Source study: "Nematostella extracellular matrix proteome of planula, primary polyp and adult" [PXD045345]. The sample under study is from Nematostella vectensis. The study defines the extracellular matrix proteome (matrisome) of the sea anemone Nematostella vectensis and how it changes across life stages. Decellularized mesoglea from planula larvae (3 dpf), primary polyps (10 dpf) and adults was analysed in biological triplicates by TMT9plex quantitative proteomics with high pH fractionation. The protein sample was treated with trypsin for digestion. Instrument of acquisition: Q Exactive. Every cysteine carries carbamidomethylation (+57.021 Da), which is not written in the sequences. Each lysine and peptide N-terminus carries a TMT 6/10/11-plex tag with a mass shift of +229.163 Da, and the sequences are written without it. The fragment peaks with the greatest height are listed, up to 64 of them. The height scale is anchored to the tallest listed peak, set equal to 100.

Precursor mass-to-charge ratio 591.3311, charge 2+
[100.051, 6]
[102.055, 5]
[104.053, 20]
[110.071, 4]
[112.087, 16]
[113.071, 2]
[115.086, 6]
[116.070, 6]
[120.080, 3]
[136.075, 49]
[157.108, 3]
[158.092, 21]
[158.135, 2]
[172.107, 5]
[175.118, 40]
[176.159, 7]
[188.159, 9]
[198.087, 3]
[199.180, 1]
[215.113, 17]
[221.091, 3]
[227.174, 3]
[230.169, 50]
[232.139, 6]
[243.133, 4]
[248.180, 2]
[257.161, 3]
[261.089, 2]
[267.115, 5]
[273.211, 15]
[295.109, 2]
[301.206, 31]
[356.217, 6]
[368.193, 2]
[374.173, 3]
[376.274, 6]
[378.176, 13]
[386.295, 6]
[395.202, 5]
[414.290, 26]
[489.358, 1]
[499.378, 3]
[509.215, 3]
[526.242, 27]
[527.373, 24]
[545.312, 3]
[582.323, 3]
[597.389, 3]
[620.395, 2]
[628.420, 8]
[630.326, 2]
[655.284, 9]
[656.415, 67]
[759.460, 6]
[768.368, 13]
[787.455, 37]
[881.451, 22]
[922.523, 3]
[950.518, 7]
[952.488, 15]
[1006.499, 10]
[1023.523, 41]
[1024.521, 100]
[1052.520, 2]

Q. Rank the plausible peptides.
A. ALLEMYGR (0.99)

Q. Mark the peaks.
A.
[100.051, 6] none
[102.055, 5] immonium E
[104.053, 20] immonium M
[110.071, 4] none
[112.087, 16] immonium R-NH3
[113.071, 2] none
[115.086, 6] none
[116.070, 6] none
[120.080, 3] none
[136.075, 49] immonium Y
[157.108, 3] y(1)-H2O
[158.092, 21] y(1)-NH3
[158.135, 2] none
[172.107, 5] none
[175.118, 40] y(1)
[176.159, 7] none
[188.159, 9] none
[198.087, 3] none
[199.180, 1] internal LL-CO
[215.113, 17] y(2)-NH3
[221.091, 3] internal YG
[227.174, 3] internal LL
[230.169, 50] intact tag
[232.139, 6] y(2)
[243.133, 4] internal LE
[248.180, 2] none
[257.161, 3] none
[261.089, 2] internal EM
[267.115, 5] internal MY-CO
[273.211, 15] a(1)
[295.109, 2] internal MY
[301.206, 31] b(1)
[356.217, 6] internal LLE
[368.193, 2] none
[374.173, 3] internal LEM
[376.274, 6] none
[378.176, 13] y(3)-NH3
[386.295, 6] a(2)
[395.202, 5] y(3)
[414.290, 26] b(2)
[489.358, 1] none
[499.378, 3] a(3)
[509.215, 3] y(4)-NH3
[526.242, 27] y(4)
[527.373, 24] b(3)
[545.312, 3] none
[582.323, 3] prec-H2O^2
[597.389, 3] none
[620.395, 2] none
[628.420, 8] a(4)
[630.326, 2] none
[655.284, 9] y(5)
[656.415, 67] b(4)
[759.460, 6] a(5)
[768.368, 13] y(6)
[787.455, 37] b(5)
[881.451, 22] y(7)
[922.523, 3] a(6)
[950.518, 7] b(6)
[952.488, 15] none
[1006.499, 10] none
[1023.523, 41] none
[1024.521, 100] none
[1052.520, 2] none

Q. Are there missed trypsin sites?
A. It has none.

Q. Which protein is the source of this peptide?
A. VWFA domain-containing protein (NEMVEDRAFT_v1g207953, A7S7E3), residues 2977 to 2984.

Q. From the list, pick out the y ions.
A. y1, y2, y3, y4, y5, y6 and y7.

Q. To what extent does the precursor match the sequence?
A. Theoretical m/z = 591.3311, thus error = -0.1 ppm.